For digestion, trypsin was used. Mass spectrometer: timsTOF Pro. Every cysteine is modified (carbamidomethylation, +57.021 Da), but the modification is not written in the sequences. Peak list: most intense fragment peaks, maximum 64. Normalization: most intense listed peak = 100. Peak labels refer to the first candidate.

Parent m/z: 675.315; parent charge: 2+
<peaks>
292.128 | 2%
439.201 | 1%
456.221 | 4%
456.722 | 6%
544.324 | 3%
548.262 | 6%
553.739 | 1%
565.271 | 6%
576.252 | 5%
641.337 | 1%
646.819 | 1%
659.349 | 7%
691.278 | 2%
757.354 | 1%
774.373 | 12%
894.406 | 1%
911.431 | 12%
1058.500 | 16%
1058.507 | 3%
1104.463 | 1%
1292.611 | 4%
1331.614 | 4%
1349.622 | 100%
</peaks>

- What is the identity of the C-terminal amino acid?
  Arginine, R.

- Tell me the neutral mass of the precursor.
  1348.615 Da; that is (m/z − 1.00728) times 2.

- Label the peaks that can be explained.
  - prec, 1349.62
- y9, 1058.50
- y7, 774.37
- y8, 911.43
- y6, 659.35
- y10++, 565.27
- a5, 548.26
- b5, 576.25
- y11, 1292.61
- y8++, 456.22
- y5, 544.32
- b3, 292.13
- b6, 691.28
- b4, 439.20
- y6-H2O, 641.34
- y8-NH3, 894.41
- y7-NH3, 757.35
- b10, 1104.46

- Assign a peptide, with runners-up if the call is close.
  GYAFHDDAQVAR
Probability: 99%

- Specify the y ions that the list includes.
  y5, y6, y7, y8, y9, y10 and y11.

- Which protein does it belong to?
  Endodeoxyribonuclease RusA (rusA, A0A0H3C8F8), residues 104 to 115.

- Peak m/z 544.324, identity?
  The ion y5 gives the peak at m/z 544.324; it corresponds to the last 5 residues (AQVAR), charge 1+.

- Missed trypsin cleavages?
  No site was missed.